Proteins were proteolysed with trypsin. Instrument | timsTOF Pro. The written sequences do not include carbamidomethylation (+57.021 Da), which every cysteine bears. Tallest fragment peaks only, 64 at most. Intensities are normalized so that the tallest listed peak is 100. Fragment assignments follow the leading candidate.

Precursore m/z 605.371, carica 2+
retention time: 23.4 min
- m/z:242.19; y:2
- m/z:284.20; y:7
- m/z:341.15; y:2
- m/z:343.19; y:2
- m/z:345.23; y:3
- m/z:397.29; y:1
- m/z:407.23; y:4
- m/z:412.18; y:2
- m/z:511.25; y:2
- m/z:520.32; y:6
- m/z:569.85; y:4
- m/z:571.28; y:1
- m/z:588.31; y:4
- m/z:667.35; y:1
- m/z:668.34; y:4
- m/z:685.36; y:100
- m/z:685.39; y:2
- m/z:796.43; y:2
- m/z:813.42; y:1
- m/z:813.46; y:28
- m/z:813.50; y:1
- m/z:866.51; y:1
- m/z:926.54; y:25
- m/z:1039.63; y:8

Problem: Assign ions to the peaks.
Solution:
  345.23 y3 +AVR
  588.31 y5 +NE
  685.36 y6 +P
  343.19 y6(2+)
  813.46 y7 +K
  407.23 y7(2+)
  926.54 y8 +L
  1039.63 y9 +I
  520.32 y9(2+)
  569.85 y10(2+) +V
  284.20 b3 +AVI
  397.29 b4 +L
  571.28 y5-17
  667.35 y6-18
  668.34 y6-17
  796.43 y7-17
  242.19 int LK
  341.15 int PNE
  412.18 int PNEA
  511.25 int PNEAV

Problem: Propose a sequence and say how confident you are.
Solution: AVILKPNEAVR (confident, 99%)

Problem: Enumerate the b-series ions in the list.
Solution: b3 and b4.